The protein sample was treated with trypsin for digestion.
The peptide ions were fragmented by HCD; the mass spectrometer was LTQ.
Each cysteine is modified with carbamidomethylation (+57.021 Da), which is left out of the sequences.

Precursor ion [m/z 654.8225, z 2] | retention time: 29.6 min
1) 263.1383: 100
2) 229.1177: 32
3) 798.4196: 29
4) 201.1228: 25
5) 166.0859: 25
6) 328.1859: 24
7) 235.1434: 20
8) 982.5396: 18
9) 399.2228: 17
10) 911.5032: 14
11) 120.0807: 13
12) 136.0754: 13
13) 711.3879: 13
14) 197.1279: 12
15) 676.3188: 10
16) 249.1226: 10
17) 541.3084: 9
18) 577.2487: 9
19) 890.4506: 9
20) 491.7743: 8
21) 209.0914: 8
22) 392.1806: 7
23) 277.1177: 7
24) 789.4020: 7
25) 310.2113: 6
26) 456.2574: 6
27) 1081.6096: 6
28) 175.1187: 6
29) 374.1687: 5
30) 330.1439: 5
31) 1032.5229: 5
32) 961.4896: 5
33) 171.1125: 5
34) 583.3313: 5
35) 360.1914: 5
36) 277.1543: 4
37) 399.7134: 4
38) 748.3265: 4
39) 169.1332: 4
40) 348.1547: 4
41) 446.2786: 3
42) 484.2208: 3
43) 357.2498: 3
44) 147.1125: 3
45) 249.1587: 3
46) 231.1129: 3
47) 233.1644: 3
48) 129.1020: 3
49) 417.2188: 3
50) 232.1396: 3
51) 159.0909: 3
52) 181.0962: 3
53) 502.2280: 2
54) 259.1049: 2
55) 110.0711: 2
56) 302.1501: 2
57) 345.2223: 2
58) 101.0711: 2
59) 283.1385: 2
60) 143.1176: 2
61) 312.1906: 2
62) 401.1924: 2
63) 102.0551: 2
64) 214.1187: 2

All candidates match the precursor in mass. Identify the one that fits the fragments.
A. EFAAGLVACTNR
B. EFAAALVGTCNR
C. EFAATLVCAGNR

Result: C, EFAATLVCAGNR. Looking at matched b and y ions, we get 7 for A, 6 for B and 10 for C.

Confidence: firm, 99%
Explained peaks:
120.0807	imm(F)
676.3188	y6
249.1226	a2
577.2487	y5
890.4506	y8
277.1177	b2
789.4020	y7
175.1187	y1
330.1439	b3-H2O
1032.5229	y10
961.4896	y9
348.1547	b3
417.2188	y4
502.2280	b5-H2O
259.1049	b2-H2O
102.0551	a1